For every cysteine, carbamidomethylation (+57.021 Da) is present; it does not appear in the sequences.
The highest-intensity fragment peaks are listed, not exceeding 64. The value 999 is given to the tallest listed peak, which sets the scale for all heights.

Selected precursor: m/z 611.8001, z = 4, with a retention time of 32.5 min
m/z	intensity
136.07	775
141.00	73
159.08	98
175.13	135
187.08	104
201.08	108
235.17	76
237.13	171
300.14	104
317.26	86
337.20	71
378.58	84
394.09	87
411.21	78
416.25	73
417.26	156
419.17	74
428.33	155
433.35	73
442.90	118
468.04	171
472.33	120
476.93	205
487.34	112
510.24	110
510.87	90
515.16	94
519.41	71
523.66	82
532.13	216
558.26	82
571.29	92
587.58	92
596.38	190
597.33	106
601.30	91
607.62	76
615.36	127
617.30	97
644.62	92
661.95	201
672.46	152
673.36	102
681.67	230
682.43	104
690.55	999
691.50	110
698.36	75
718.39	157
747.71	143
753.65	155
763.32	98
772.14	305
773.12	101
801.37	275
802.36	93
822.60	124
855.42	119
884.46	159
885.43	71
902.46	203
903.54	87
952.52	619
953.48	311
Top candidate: ADERVTETYGNQQPHTTVIER, secure, 99%
Backbone bonds with an ion: 14 of 20; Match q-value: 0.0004; Protein: Uncharacterized protein (NS258_17960, A0A147J3V1); Precursor neutral mass: 2443.171 Da
Ion assignments: 690.55 -> y12++, 136.07 -> imm(Y), 952.52 -> y8, 953.48 -> y8 M+1, 772.14 -> y13++, 801.37 -> b7, 476.93 -> y8++, 902.46 -> b8, 661.95 -> y11++, 884.46 -> b8-H2O, 718.39 -> y6, 417.26 -> y3, 428.33 -> y7++, 672.46 -> b6, 175.13 -> y1, 822.60 -> y14++, 472.33 -> b4, 855.42 -> y7, 187.08 -> b2, 159.08 -> a2, 617.30 -> y5, 802.36 -> b7 M+1, 571.29 -> b5, 903.54 -> b8 M+1, 607.62 -> p-H2O++++

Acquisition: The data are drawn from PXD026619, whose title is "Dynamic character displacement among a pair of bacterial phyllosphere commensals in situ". Species in the dataset: Rhizobium sp. Leaf68 and Sphingomonas sp. Leaf257. The sample was digested using trypsin. Instrument and fragmentation method: Orbitrap Fusion, HCD. Expect fragment mass errors of up to 0.5 m/z.